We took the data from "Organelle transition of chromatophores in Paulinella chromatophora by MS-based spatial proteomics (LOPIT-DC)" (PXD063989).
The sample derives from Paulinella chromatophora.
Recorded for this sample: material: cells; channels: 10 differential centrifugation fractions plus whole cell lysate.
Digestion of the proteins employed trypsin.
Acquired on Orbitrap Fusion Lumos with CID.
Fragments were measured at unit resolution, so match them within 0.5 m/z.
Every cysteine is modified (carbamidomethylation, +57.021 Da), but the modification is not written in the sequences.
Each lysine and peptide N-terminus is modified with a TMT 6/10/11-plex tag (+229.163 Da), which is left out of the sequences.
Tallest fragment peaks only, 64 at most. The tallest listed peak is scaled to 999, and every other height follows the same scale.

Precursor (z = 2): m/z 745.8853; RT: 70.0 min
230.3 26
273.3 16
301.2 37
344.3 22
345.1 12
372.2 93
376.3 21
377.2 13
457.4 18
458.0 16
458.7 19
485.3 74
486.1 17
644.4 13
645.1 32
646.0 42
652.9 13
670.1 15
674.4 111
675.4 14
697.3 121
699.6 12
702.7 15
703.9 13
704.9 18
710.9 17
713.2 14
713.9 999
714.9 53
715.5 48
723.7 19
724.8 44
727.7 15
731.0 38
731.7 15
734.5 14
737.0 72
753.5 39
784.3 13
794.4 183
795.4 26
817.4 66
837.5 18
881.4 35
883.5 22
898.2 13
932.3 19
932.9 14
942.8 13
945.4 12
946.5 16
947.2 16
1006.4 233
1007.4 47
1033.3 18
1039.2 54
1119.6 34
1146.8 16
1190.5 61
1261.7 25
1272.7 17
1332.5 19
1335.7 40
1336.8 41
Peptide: DLTDYM(ox)MK
Assignment confidence: 0.50
Next best: DLTDYMM(ox)K (prob. 0.40)
Too few site-determining ions to place the modification firmly.
What each peak is, taking the likeliest candidate: y1 376.3, y4 817.4, b4 674.4, p-H2O++ 737.0, b4 isotope 675.4